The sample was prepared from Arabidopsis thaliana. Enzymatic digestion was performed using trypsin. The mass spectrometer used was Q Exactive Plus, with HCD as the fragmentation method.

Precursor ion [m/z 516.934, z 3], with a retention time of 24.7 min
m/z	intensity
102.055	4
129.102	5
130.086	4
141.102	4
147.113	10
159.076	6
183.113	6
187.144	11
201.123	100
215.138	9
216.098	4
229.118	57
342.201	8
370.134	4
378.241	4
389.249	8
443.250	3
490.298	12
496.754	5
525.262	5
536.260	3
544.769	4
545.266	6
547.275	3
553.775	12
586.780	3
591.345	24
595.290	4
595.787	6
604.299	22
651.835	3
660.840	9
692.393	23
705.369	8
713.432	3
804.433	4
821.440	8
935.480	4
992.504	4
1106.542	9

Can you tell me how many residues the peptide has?
14 residues long.

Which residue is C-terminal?
It is lysine (K).

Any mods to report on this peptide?
Yes, namely a diglycine remnant of ubiquitin on K13.

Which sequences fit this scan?
DLLTGGGNETTTK(gg)K
Probability correct: 99%

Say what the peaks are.
102.06,imm(E)
129.10,y1-H2O
130.09,y1-NH3
147.11,y1
159.08,TG internal
187.14,LT-CO internal
201.12,a2
215.14,LT internal
216.10,TGG internal
229.12,b2
342.20,b3
389.25,y2
443.25,b4
490.30,y3
496.75,y8^2
525.26,y9^2
544.77,y10-H2O^2
545.27,y10-NH3^2
553.78,y10^2
591.35,y4
595.29,y11-H2O^2
595.79,y11-NH3^2
604.30,y11^2
651.84,y12-H2O^2
660.84,y12^2
692.39,y5
821.44,y6
935.48,y7
992.50,y8
1106.54,y10